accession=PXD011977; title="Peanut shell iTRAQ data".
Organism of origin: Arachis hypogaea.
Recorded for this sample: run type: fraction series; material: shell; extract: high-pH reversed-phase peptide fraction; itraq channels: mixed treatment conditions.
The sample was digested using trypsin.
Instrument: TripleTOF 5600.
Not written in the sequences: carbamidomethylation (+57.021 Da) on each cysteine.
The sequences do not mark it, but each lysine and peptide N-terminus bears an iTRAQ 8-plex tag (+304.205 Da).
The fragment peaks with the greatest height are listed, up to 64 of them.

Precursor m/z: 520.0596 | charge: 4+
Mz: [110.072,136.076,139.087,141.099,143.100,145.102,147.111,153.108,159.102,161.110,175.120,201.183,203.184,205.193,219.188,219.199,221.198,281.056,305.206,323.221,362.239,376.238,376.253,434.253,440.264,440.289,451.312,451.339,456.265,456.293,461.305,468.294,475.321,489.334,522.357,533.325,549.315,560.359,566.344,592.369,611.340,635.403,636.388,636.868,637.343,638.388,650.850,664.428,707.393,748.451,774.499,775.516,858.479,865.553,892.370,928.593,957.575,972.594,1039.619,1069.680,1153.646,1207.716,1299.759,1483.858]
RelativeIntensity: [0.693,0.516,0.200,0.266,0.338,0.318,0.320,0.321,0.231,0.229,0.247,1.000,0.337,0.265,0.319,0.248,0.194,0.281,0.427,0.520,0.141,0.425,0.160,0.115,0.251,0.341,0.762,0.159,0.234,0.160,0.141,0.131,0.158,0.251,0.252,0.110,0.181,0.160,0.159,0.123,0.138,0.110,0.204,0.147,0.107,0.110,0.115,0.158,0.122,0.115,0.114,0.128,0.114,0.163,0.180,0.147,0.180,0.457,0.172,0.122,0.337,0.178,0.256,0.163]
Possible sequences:
  GVVLTHQNFIAAAK	99%
Chemical formula: C81[13C]14H157N25[15N]2O24 | Theoretical neutral mass: 2076.2305 Da | Precursor error: -10.2 ppm | Explained intensity: 25% | Source protein: 4-coumarate--CoA ligase (Ahy_B08g094024, A0A444Y7M1) | Location: 214-227 | Species: Arachis hypogaea | Stretches of unproven order: L4-T5
Matched peaks: immonium H 110.072 | intact tag 305.206 | b1 362.239 | y1 451.312 | b6++ 456.293 | b2 461.305 | y2 522.357 | b3 560.359 | b9++ 650.850 | y4 664.428 | b10++ 707.393 | b5 774.499 | y13++ 858.479 | b7 1039.619 | b8 1153.646